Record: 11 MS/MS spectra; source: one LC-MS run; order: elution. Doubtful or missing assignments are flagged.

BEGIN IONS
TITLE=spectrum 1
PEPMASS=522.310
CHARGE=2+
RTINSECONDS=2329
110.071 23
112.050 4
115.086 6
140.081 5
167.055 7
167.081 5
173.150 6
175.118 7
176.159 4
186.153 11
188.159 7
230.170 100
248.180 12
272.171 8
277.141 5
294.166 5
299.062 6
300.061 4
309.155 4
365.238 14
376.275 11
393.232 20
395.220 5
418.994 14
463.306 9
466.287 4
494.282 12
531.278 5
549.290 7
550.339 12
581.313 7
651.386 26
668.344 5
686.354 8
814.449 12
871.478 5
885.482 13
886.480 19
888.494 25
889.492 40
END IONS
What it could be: unknown
Precursor neutral mass: 1042.605 Da

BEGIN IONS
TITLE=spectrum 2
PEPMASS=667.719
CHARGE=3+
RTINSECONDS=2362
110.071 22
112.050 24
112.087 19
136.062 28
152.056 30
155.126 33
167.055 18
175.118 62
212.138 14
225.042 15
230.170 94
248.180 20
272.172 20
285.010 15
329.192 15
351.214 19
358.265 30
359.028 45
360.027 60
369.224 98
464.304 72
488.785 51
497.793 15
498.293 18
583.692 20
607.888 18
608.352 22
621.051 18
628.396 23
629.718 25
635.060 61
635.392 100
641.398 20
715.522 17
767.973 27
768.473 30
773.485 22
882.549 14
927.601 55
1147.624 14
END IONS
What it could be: not identified
Precursor neutral mass: 2000.135 Da

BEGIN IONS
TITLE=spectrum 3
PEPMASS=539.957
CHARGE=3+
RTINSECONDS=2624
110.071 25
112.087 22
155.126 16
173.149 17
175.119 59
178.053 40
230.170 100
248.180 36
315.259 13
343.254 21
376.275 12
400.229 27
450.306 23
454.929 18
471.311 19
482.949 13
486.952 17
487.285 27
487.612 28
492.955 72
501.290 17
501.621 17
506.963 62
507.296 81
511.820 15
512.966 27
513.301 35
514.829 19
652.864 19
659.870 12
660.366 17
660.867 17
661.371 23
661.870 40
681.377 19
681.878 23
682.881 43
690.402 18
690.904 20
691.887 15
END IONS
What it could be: none found
Precursor neutral mass: 1616.849 Da

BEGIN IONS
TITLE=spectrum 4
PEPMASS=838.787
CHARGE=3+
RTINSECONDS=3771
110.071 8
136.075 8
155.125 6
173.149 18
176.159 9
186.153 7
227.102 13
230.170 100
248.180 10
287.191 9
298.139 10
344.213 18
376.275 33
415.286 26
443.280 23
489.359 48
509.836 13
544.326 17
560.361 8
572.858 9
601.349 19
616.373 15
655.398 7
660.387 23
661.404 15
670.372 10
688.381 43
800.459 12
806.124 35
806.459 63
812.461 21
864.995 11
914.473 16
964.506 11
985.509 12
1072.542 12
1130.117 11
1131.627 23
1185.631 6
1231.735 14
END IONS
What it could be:
  [TMT6plex]-GGVTGSPEASISGS[Phospho]K[TMT6plex]GDLK[TMT6plex] (strong, 95%)
Modified residues: a TMT 6/10/11-plex tag on the N-terminus, phosphorylation on S14, a TMT 6/10/11-plex tag on K15 and a TMT 6/10/11-plex tag on K19
Monoisotopic mass: 2513.3347 Da
Intensity explained: 81%
Precursor neutral mass: 2513.339 Da
Explained peaks: y1 376.275; y2 489.359; y4 661.404; y5++ 509.836; b1 287.191; b2 344.213; b3 443.280; b4 544.326; b5 601.349; b6 688.381; b8 914.473; b9 985.509; b10 1072.542; b11 1185.631; y7-H3PO4++ 572.858; y8-H3PO4 1231.735; y8-H3PO4++ 616.373; y13-H3PO4++ 864.995; b6-H2O 670.372; b17-H3PO4++ 964.506; a3 415.286; a6 660.387; precursor-H3PO4+++ 806.124; PE internal 227.102; PEA internal 298.139; whole tag 230.170; precursor-H3PO4+++ M+1 806.459

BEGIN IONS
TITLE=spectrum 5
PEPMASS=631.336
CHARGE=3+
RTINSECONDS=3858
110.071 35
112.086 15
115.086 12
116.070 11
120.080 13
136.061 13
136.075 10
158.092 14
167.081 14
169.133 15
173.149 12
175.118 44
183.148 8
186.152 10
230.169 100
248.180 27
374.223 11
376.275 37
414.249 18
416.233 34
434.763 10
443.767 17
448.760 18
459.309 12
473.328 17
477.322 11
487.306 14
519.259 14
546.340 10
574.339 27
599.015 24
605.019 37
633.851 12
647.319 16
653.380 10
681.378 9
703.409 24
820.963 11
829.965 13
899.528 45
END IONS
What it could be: no confident match
Precursor neutral mass: 1890.986 Da

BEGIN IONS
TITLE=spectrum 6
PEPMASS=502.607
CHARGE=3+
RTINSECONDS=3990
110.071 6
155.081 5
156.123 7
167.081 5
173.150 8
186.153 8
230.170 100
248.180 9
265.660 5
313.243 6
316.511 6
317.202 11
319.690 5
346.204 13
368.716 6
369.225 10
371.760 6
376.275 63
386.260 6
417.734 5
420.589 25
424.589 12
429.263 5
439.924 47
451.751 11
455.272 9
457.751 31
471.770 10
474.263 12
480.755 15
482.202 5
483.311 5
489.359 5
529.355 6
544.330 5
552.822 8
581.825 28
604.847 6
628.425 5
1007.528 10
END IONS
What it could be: none found
Precursor neutral mass: 1504.799 Da

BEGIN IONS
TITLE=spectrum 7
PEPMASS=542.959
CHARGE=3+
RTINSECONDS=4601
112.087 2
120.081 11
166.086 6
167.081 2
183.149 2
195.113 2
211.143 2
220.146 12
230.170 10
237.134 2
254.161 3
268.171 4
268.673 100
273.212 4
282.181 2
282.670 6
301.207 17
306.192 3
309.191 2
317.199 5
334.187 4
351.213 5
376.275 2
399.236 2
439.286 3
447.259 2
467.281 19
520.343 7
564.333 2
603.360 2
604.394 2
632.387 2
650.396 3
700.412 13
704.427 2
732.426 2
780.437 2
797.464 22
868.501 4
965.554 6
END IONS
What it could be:
  [TMT6plex]-ALGSGIS[Phospho]GNNAK[TMT6plex] (very weak, 20%)
  [TMT6plex]-ALGS[Phospho]GISGNNAK[TMT6plex] (very weak, 15%)
Precursor neutral mass: 1625.855 Da
Explained peaks, taking the likeliest candidate: y1 376.275; y5 732.426; b1 301.207; b7-H3PO4 797.464; a1 273.212; whole tag 230.170

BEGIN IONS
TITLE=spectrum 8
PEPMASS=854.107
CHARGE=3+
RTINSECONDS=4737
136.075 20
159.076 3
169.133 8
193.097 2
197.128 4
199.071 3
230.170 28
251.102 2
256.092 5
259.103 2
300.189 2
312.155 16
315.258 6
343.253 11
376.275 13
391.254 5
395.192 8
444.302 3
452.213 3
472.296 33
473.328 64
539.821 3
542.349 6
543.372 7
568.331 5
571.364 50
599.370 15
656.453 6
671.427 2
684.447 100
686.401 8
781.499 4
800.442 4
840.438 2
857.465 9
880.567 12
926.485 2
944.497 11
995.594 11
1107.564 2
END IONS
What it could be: no reliable match
Precursor neutral mass: 2559.299 Da

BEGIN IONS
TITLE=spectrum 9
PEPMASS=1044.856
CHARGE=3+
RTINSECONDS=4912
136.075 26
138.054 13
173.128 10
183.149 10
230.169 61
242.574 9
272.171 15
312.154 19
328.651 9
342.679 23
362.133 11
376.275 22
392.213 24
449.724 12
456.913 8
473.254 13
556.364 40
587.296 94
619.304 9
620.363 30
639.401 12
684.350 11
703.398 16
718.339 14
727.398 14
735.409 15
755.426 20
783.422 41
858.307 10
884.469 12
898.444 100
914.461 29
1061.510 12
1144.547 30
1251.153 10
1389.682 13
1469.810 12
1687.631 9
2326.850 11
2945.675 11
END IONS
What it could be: no peptide assigned
Precursor neutral mass: 3131.546 Da

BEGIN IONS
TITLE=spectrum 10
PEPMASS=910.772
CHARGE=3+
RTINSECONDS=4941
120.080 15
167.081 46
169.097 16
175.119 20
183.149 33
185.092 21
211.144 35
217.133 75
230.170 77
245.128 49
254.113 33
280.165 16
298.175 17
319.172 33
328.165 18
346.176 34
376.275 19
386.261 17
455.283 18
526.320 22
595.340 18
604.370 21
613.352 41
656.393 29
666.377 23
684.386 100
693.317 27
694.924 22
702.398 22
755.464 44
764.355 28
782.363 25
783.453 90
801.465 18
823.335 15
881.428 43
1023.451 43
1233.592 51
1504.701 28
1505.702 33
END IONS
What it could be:
  [TMT6plex]-GVS[Phospho]ASAVPFTPSSPLLSC[Carbamidomethyl]SQEGSR (very strong, 99%)
Modified residues: a TMT 6/10/11-plex tag on the N-terminus, phosphorylation on S3 and carbamidomethylation on C18
Monoisotopic mass: 2729.2935 Da
Intensity explained: 80%
Precursor neutral mass: 2729.294 Da
Explained peaks: y1 175.119; y3 319.172; y7 823.335; y9 1023.451; y11 1233.592; y14 1504.701; b2 386.261; b6 782.363; b7 881.428; b3-H3PO4 455.283; b4-H3PO4 526.320; b5-H3PO4 613.352; b5-H2O 693.317; b6-H3PO4 684.386; b6-H2O 764.355; b7-H3PO4 783.453; PS-H2O internal 167.081; PL-CO internal 183.149; PS internal 185.092; PL internal 211.144; PF-CO internal 217.133; PF internal 245.128; SPL-H2O internal 280.165; SPL internal 298.175; PFT-H2O internal 328.165; PFT internal 346.176; imm F 120.080; whole tag 230.170; y14 M+1 1505.702

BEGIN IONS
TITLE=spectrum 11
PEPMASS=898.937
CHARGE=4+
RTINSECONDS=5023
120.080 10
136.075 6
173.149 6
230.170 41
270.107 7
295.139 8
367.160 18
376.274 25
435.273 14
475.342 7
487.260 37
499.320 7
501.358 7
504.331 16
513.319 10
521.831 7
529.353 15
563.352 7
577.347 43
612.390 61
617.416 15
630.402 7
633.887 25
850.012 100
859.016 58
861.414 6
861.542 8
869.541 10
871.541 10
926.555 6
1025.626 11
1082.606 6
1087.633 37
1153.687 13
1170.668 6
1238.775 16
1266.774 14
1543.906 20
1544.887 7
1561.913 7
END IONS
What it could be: unknown
Precursor neutral mass: 3591.719 Da

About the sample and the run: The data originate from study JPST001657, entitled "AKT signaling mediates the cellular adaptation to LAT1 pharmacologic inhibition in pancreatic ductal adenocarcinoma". The biological source of the sample is Homo sapiens. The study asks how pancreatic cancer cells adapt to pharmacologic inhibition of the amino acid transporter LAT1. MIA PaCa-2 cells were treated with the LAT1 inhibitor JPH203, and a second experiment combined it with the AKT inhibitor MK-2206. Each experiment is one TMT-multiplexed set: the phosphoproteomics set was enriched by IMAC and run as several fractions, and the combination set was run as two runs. Cell lysates digested, labelled with tandem mass tags, phosphopeptides enriched by immobilized metal affinity chromatography (stepwise elution fractions); LC-MS/MS on a Q Exactive with MS2-based TMT quantitation. The proteins were cleaved with trypsin. Instrument for these spectra: Q Exactive.